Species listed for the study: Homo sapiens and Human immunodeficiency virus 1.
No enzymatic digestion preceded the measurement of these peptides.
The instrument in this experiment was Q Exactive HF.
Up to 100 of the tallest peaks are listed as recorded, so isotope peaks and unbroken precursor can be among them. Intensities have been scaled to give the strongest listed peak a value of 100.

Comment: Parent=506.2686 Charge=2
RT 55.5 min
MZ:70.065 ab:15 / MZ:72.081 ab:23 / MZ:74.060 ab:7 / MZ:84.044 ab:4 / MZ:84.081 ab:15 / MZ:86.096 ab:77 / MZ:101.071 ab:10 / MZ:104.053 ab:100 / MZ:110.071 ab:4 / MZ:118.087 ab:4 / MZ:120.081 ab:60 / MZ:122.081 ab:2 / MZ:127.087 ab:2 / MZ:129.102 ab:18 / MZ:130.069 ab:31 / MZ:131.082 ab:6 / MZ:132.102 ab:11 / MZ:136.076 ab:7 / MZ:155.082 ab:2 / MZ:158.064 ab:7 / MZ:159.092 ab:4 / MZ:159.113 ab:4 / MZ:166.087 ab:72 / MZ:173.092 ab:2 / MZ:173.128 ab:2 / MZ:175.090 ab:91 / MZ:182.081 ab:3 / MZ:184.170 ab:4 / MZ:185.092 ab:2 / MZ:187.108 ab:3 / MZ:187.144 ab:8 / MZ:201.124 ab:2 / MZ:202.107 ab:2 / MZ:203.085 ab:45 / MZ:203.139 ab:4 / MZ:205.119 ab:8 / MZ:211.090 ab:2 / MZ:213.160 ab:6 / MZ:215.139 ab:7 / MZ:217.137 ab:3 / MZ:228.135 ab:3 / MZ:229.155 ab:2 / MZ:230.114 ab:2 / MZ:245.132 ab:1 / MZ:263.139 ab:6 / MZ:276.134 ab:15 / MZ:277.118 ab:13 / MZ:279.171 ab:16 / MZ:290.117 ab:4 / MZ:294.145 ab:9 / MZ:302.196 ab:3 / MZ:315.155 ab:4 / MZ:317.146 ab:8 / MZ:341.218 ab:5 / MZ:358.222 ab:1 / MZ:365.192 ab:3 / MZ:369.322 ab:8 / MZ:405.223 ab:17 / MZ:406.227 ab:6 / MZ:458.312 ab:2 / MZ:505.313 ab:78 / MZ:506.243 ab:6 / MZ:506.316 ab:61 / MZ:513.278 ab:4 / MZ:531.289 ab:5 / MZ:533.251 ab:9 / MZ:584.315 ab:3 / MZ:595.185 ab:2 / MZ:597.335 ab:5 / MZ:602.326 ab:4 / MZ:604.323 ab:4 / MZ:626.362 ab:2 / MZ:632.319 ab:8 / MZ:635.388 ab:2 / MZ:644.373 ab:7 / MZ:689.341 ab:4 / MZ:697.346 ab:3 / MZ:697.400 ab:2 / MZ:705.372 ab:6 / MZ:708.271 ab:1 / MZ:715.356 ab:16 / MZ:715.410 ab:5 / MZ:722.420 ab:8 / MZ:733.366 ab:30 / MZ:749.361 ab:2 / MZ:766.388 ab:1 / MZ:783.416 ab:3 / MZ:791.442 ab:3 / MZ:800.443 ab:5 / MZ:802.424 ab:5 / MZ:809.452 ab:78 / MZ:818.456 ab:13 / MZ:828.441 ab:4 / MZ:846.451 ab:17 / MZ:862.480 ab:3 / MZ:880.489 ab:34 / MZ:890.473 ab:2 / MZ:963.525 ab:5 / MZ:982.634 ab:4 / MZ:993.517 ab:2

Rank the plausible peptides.
1. MASSRVTLF, probability 99%

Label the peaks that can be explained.
72.081 = imm(V); 74.060 = imm(T); 86.096 = imm(L/I); 104.053 = imm(M); 120.081 = imm(F); 166.087 = y1; 173.128 = int. VT-CO; 175.090 = a2; 187.144 = int. TL-CO; 201.124 = int. VT; 203.085 = b2; 215.139 = int. TL; 279.171 = y2; 290.117 = b3; 533.251 = b5; 604.323 = a6; 632.319 = b6; 635.388 = y5; 705.372 = a7; 715.356 = b7-H2O; 722.420 = y6; 733.366 = b7; 791.442 = y7-H2O; 809.452 = y7; 818.456 = a8; 828.441 = b8-H2O; 846.451 = b8; 862.480 = y8-H2O; 880.489 = y8

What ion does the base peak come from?
m/z 104.053, ion imm(M), the immonium ion of methionine.

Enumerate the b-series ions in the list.
b2, b3, b5, b6, b7 and b8.